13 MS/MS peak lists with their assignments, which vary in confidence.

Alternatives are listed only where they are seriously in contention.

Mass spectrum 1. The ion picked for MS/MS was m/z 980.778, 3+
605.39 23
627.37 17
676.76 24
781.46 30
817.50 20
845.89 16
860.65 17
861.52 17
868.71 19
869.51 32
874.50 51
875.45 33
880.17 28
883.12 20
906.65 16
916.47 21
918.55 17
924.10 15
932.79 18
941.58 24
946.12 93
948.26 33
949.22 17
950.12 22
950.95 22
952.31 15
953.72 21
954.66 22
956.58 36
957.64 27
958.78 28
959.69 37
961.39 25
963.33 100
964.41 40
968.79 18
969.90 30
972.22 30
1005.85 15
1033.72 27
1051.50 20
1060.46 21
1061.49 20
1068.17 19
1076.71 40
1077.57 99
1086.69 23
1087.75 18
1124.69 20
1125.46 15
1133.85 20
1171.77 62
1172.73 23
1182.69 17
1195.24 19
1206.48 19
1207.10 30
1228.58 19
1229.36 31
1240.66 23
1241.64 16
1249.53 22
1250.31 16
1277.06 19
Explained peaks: no assignments
What it could be: none found

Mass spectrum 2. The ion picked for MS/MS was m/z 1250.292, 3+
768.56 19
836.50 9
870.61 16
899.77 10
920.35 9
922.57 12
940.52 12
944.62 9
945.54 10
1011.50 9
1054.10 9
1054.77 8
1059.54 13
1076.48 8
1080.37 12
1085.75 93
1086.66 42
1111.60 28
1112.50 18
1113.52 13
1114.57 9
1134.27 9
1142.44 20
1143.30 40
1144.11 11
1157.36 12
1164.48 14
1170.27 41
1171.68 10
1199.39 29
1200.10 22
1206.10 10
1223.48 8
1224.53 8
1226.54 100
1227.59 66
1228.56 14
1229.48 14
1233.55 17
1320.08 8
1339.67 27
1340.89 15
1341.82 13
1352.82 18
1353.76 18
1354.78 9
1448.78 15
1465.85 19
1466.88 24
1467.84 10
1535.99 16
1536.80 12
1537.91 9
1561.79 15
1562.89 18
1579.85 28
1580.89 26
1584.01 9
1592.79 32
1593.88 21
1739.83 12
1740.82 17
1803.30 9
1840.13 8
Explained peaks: 836.50 = y8 | 1111.60 = y11 | 1226.54 = y12 | 1339.67 = y13 | 768.56 = y15²⁺ | 1592.79 = y16 | 1739.83 = y17 | 870.61 = y17²⁺ | 1085.75 = y21²⁺ | 1199.39 = y23²⁺ | 940.52 = b8 | 1352.82 = b12 | 1465.85 = b13 | 1579.85 = b14 | 1076.48 = y21-H2O²⁺ | 1112.50 = y11 13C | 1227.59 = y12 13C | 1353.76 = b12 13C | 1580.89 = b14 13C | 1593.88 = y16 13C
What it could be:
1. ELPDEDKIELAVINPAYVM[Oxidation]GPVIN[Deamidated]GSMSTSSEVVK	good, 85%
2. something unlisted	speculative, 15%

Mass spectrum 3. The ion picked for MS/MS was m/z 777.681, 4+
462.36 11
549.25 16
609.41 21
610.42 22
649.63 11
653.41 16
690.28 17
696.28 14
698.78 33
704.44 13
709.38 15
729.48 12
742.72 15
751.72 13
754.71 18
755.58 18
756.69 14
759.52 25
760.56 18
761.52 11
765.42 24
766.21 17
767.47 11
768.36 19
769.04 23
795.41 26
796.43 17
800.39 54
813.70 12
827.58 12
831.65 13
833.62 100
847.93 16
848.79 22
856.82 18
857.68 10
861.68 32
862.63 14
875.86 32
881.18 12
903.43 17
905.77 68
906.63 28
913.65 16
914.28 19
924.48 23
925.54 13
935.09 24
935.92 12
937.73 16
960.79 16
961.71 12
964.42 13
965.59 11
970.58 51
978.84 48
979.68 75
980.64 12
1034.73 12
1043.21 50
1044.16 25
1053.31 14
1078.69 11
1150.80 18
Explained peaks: 759.52 = y6 | 978.84 = y17²⁺ | 1150.80 = y20²⁺ | 833.62 = y22³⁺ | 610.42 = b7 | 709.38 = b8 | 800.39 = b16²⁺ | 698.78 = b14-H2O²⁺ or y12²⁺ | 847.93 = y15²⁺ or b17-H2O²⁺ | 905.77 = y16²⁺ or b18²⁺
What it could be:
1. VVAVIGAVVDVQ[Deamidated]FDDALPQILNALEVKDR	tentative, 50%
2. VVAVIGAVVDVQFDDALPQILN[Deamidated]ALEVKDR	speculative, 25%
3. VVAVIGAVVDVQFDDALPQ[Deamidated]ILNALEVKDR	speculative, 15%
4. something unlisted	speculative, 10%
Same sequence; the site is what is uncertain.

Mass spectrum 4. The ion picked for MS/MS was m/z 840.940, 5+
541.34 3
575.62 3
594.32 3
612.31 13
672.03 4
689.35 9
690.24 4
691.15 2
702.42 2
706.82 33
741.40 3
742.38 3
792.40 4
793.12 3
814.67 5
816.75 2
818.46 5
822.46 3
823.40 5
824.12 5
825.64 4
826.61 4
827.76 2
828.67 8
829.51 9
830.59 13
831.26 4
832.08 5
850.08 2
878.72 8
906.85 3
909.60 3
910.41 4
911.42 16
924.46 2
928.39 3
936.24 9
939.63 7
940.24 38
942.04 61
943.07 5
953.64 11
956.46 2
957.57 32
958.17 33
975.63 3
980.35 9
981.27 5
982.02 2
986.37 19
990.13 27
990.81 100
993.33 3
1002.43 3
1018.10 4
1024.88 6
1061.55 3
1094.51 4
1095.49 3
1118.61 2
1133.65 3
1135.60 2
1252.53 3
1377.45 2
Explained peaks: 702.42 = y6 | 942.04 = y26³⁺ | 1377.45 = b12 | 689.35 = b6 or b12²⁺ | 980.35 = y27³⁺ or b18-H2O²⁺
What it could be:
1. NQMADEDSKENDPSSSNQQEEDHGSTEHAEGNPEDVDK selected as M+1	tentative, 40%
2. N[Deamidated]QMADEDSKENDPSSSNQQEEDHGSTEHAEGNPEDVDK	speculative, 10%
3. NQMADEDSKENDPSSSN[Deamidated]QQEEDHGSTEHAEGNPEDVDK	speculative, 10%
4. NQ[Deamidated]MADEDSKENDPSSSNQQEEDHGSTEHAEGNPEDVDK	speculative, 5%
5. something unlisted	speculative, 35%

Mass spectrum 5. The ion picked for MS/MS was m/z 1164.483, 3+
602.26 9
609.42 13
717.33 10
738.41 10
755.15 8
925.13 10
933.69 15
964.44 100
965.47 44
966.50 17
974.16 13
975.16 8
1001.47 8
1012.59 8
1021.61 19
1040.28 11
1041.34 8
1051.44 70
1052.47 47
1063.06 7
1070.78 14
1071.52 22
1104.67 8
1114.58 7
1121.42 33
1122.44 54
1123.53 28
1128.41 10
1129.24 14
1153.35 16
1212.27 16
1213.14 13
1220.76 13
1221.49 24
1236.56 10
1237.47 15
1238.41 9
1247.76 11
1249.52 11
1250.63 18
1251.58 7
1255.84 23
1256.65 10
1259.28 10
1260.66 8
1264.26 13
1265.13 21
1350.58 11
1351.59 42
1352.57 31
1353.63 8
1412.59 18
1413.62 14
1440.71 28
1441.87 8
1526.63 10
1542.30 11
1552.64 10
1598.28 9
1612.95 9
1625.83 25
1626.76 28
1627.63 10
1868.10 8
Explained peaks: 609.42 = y5 | 738.41 = y6 | 964.44 = y8 | 1051.44 = y9 | 1122.44 = y10 | 1236.56 = y11 | 1351.59 = y12 | 1040.28 = y19²⁺ | 1552.64 = y27²⁺ | 1121.42 = b9 | 1249.52 = b11 | 1412.59 = b12 | 1526.63 = b13 | 1021.61 = b18²⁺ | 1070.78 = b19²⁺ | 1128.41 = b20²⁺ | 1542.30 = b28²⁺ | 925.13 = y17-H2O²⁺ | 1250.63 = y23-H2O²⁺ | 1012.59 = b18-H2O²⁺ | 965.47 = y8 13C | 1052.47 = y9 13C | 1123.53 = y10 13C | 1413.62 = b12 13C
What it could be:
1. SEGDFDHWFGAYNVGEDDVN[Deamidated]NASPEEAEAYR	tentative, 60%
2. SEGDFDHWFGAYNVGEDDVNN[Deamidated]ASPEEAEAYR	speculative, 25%
3. SEGDFDHWFGAYN[Deamidated]VGEDDVNNASPEEAEAYR	speculative, 5%
Same sequence; the site is what is uncertain.

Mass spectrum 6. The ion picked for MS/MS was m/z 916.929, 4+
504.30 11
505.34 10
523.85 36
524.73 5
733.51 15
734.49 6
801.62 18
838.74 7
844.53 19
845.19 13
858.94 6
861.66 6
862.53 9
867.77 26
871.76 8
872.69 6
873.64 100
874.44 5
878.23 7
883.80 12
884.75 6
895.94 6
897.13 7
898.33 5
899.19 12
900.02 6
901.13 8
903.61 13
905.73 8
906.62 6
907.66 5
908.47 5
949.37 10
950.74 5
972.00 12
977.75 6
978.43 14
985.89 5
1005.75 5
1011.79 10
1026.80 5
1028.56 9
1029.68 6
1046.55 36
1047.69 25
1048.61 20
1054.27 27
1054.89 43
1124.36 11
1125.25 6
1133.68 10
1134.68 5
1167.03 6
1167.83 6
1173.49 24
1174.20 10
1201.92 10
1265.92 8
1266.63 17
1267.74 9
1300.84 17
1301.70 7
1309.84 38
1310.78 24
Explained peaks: 504.30 = y4 | 733.51 = y6 | 862.53 = y7 | 949.37 = y8 | 1046.55 = y9 | 523.85 = y9²⁺ | 1133.68 = y10 | 978.43 = b9 | 985.89 = b17²⁺ | 1201.92 = b21²⁺ | 1266.63 = b22²⁺ | 1309.84 = b23²⁺ | 873.64 = b23³⁺ | 1054.89 = b28³⁺ | 844.53 = y7-H2O | 1028.56 = y9-H2O | 734.49 = y6 13C | 1047.69 = y9 13C | 1134.68 = y10 13C
What it could be:
1. TPELEGPPR[Deamidated]QENQHQEVSSEEESPSETQPLFK	speculative, 25%
2. TPELEGPPRQEN[Deamidated]QHQEVSSEEESPSETQPLFK	speculative, 20%
3. TPELEGPPRQENQHQ[Deamidated]EVSSEEESPSETQPLFK	speculative, 15%
4. TPELEGPPRQENQ[Deamidated]HQEVSSEEESPSETQPLFK	speculative, 10%
5. something unlisted	speculative, 30%
Same sequence; the site is what is uncertain.

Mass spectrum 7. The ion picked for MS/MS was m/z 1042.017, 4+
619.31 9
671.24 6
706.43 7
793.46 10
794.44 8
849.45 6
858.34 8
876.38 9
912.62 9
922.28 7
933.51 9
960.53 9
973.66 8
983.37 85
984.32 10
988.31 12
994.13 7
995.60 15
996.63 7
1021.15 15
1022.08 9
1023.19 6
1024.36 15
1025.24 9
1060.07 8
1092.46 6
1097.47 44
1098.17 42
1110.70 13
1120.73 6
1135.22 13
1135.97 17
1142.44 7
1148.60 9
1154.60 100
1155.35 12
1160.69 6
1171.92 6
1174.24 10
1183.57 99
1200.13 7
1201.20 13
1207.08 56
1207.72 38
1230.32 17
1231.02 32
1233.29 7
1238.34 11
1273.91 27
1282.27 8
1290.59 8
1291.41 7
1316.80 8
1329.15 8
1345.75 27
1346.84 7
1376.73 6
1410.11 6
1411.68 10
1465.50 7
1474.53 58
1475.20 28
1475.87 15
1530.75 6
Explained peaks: 912.62 = y8 | 793.46 = y13²⁺ | 995.60 = y16²⁺ | 1174.24 = y19²⁺ | 1238.34 = y21²⁺ | 1345.75 = y23²⁺ | 960.53 = b9 | 1376.73 = b14 | 1475.87 = b15 | 1290.59 = b25²⁺
What it could be:
1. SIGPLVFVFTGSGNVSQGAQ[Deamidated]EVFQEFPHEYIEPESLPK	speculative, 30%
2. SIGPLVFVFTGSGNVSQGAQEVFQ[Deamidated]EFPHEYIEPESLPK	speculative, 20%
3. SIGPLVFVFTGSGNVSQ[Deamidated]GAQEVFQEFPHEYIEPESLPK	speculative, 15%
4. something unlisted	speculative, 35%
Same sequence; the site is what is uncertain.

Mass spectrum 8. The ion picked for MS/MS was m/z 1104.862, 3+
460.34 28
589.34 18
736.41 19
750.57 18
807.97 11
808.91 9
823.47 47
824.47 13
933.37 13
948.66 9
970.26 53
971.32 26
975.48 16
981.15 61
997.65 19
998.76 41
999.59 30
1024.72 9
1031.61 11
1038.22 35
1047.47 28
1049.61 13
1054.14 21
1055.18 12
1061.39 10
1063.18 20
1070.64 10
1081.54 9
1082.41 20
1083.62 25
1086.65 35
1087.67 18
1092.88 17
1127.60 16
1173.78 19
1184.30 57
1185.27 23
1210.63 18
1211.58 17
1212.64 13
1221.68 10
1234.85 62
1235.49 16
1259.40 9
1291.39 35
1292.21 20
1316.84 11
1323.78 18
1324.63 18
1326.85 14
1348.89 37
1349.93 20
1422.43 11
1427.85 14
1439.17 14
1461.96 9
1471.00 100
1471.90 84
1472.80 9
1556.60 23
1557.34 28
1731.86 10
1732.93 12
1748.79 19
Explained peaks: 750.57 = y12²⁺ | 807.97 = y13²⁺ | 970.26 = y16²⁺ | 998.76 = y17²⁺ | 1063.18 = y18²⁺ | 1127.60 = y19²⁺ | 1184.30 = y20²⁺ | 1234.85 = y21²⁺ | 1291.39 = y22²⁺ | 1348.89 = y23²⁺ | 1471.00 = y25²⁺ | 981.15 = y25³⁺ | 1556.60 = y27²⁺ | 1038.22 = y27³⁺ | 736.41 = b14²⁺ | 1054.14 = y18-H2O²⁺
What it could be:
1. TVGNPFDLTNEQ[Deamidated]GPQVDQEQTDKIM[Oxidation]SYIK	tentative, 55%
2. TVGNPFDLTNEQGPQ[Deamidated]VDQEQTDKIM[Oxidation]SYIK	speculative, 15%
3. TVGNPFDLTNEQGPQVDQEQTDKIM[Oxidation]SYIK selected as M+1	speculative, 5%
4. something unlisted	speculative, 25%

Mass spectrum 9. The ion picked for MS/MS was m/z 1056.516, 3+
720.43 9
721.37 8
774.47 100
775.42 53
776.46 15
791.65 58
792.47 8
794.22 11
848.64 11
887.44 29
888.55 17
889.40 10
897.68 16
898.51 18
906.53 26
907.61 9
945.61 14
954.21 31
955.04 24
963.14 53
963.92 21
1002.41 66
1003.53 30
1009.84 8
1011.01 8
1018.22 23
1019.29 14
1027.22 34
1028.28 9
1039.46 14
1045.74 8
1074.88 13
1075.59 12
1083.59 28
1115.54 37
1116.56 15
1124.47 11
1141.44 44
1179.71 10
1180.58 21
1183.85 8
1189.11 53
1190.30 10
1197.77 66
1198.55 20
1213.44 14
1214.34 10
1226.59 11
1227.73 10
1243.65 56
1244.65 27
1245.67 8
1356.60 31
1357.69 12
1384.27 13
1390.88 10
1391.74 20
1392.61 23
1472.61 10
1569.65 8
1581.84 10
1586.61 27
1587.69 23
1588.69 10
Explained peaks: 774.47 = y7 | 887.44 = y8 | 1002.41 = y9 | 1115.54 = y10 | 1243.65 = y11 | 1356.60 = y12 | 1581.84 = y14 | 791.65 = y14²⁺ | 848.64 = y15²⁺ | 1213.44 = y22²⁺ | 1384.27 = y26²⁺ | 1124.47 = b13 | 1472.61 = b16 | 1586.61 = b17 | 906.53 = b19²⁺ | 963.14 = b20²⁺ | 1027.22 = b21²⁺ | 1083.59 = b22²⁺ | 1141.44 = b23²⁺ | 1197.77 = b24²⁺ | 1226.59 = y11-NH3 | 775.42 = y7 13C | 888.55 = y8 13C | 1003.53 = y9 13C | 1116.56 = y10 13C | 1227.73 = y11-NH3 13C | 1244.65 = y11 13C | 1357.69 = y12 13C | 1587.69 = b17 13C
What it could be:
1. AGSNAGGQVSHGTFSNNPQIQIN[Deamidated]IPSEQSVK	good, 85%
2. something unlisted	speculative, 15%

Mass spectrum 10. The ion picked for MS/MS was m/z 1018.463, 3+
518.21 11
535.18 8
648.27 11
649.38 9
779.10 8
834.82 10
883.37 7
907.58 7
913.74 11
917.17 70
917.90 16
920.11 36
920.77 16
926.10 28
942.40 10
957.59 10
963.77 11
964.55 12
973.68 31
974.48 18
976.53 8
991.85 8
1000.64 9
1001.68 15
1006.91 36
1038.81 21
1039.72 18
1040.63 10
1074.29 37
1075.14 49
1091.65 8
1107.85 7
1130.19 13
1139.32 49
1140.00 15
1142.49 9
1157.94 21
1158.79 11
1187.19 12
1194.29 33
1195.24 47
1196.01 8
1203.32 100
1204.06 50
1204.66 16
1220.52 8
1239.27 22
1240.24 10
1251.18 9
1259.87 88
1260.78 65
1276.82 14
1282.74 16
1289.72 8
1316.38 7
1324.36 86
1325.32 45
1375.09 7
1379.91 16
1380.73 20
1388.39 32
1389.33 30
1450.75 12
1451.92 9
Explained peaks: 518.21 = y4 | 1142.49 = y9 | 917.17 = y14²⁺ | 973.68 = y15²⁺ | 1075.14 = y17²⁺ | 1139.32 = y18²⁺ | 883.37 = y21³⁺ | 1388.39 = y22²⁺ | 535.18 = b4 | 648.27 = b5 | 976.53 = b8 | 1220.52 = b10 | 1006.91 = b16²⁺ | 1203.32 = b19²⁺ | 1259.87 = y20²⁺ or b20-H2O²⁺ | 1324.36 = y21²⁺ or b21-H2O²⁺
What it could be:
1. YNQEIQEAMIFEN[Deamidated]HYTQYTMETLR	tentative, 50%
2. YNQEIQEAMIFENHYTQYTMETLR selected as M+1	speculative, 15%
3. YNQEIQ[Deamidated]EAMIFENHYTQYTMETLR	speculative, 10%
4. YNQEIQEAMIFENHYTQ[Deamidated]YTMETLR	speculative, 10%
5. something unlisted	speculative, 15%

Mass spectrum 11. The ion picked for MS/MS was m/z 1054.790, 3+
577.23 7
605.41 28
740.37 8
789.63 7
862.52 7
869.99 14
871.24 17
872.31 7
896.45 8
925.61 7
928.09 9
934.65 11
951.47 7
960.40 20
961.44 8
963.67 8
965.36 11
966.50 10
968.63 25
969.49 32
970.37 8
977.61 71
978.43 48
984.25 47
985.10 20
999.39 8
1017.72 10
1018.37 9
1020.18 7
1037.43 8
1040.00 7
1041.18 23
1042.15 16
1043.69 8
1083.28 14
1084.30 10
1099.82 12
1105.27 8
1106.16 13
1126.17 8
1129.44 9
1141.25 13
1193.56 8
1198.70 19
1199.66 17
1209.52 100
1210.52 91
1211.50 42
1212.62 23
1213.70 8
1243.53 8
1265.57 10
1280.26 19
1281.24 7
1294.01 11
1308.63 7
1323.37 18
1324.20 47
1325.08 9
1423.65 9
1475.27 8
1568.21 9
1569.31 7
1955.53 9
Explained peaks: 577.23 = y5 | 740.37 = y6 | 999.39 = y8 | 1209.52 = y10 | 1308.63 = y11 | 960.40 = y16²⁺ | 1018.37 = y17²⁺ | 1099.82 = y18²⁺ | 965.36 = b8 | 1243.53 = b10 | 789.63 = b13²⁺ | 928.09 = b15²⁺ | 977.61 = b16²⁺ | 1294.01 = b21²⁺ | 951.47 = y16-H2O²⁺ | 968.63 = b16-H2O²⁺ | 605.41 = y10²⁺ or b5-NH3 | 871.24 = y7 or b14²⁺ | 1210.52 = y10 13C
What it could be:
1. YSQKDDLDYN[Deamidated]GYNYNVPLQMYDNNSK	fair, 75%
2. YSQ[Deamidated]KDDLDYNGYNYNVPLQMYDNNSK	speculative, 5%
3. YSQKDDLDYNGYNYN[Deamidated]VPLQMYDNNSK	speculative, 5%
4. something unlisted	speculative, 15%
Same sequence; the site is what is uncertain.

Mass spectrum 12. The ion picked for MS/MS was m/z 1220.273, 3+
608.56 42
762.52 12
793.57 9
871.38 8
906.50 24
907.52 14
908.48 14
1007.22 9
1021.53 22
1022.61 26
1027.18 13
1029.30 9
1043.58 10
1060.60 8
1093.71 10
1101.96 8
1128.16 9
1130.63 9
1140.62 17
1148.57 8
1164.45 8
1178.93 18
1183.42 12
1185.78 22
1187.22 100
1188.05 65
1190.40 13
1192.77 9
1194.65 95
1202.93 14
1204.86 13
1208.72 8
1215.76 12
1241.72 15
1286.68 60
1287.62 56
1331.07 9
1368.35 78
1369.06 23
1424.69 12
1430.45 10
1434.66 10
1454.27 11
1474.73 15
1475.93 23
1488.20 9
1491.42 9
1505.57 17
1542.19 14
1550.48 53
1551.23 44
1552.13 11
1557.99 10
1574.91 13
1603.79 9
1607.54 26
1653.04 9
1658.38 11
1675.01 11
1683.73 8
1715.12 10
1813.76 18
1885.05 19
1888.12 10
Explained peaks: 793.57 = y7 | 906.50 = y8 | 1021.53 = y9 | 1215.76 = y11 | 608.56 = y11²⁺ | 1286.68 = y12 | 1557.99 = y15 | 1029.30 = y20²⁺ | 1550.48 = y29²⁺ | 1474.73 = b13 | 1187.22 = b22²⁺ | 1368.35 = b26-H2O²⁺ | 1424.69 = y14-H2O or b27-H2O²⁺ | 907.52 = y8 13C | 1287.62 = y12 13C
What it could be:
1. LFDAIPSPYDNQIQAENANN[Deamidated]GVAPPDLSYVVLGR	speculative, 30%
2. LFDAIPSPYDNQIQ[Deamidated]AENANNGVAPPDLSYVVLGR	speculative, 15%
3. LFDAIPSPYDN[Deamidated]QIQAENANNGVAPPDLSYVVLGR	speculative, 10%
4. LFDAIPSPYDNQIQAEN[Deamidated]ANNGVAPPDLSYVVLGR	speculative, 5%
5. something unlisted	tentative, 40%
Same sequence; the site is what is uncertain.

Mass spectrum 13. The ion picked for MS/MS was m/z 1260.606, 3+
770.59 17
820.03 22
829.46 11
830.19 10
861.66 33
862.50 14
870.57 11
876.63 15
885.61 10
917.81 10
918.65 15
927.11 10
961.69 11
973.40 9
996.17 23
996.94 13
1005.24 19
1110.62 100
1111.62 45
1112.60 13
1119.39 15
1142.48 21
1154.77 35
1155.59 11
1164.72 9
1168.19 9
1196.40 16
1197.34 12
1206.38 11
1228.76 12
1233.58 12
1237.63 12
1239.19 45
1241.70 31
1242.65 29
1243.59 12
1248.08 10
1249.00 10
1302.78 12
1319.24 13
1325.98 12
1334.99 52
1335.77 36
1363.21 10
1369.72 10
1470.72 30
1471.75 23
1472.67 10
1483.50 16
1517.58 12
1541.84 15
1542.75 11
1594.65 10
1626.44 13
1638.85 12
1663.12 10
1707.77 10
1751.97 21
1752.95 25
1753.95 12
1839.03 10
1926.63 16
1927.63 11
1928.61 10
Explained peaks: 885.61 = y9 | 1110.62 = y11 | 1241.70 = y12 | 1369.72 = y13 | 1470.72 = y14 | 1541.84 = y15 | 1751.97 = y17 | 876.63 = y17²⁺ | 1839.03 = y18 | 1334.99 = b24²⁺ | 1483.50 = b27²⁺ | 1626.44 = b31²⁺ | 1707.77 = b32²⁺ | 1111.62 = y11 13C | 1242.65 = y12 13C | 1471.75 = y14 13C | 1542.75 = y15 13C | 1752.95 = y17 13C
What it could be:
1. QMPVHYGSQDLHFVTISSPLATQMPQASGAAYAFK selected as M+1	speculative, 30%
2. QMPVHYGSQDLHFVTISSPLATQ[Deamidated]MPQASGAAYAFK	speculative, 20%
3. QMPVHYGSQDLHFVTISSPLATQMPQ[Deamidated]ASGAAYAFK	speculative, 20%
4. something unlisted	speculative, 30%

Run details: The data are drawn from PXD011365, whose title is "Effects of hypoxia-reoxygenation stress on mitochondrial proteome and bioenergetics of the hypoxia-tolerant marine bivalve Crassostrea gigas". The sample derives from Magallana gigas. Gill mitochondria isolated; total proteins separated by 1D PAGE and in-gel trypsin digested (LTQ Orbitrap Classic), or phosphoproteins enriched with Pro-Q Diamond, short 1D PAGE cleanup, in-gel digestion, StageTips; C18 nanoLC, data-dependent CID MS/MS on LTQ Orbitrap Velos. The digestion used trypsin. MS2 resolution: low (0.5 m/z tolerance).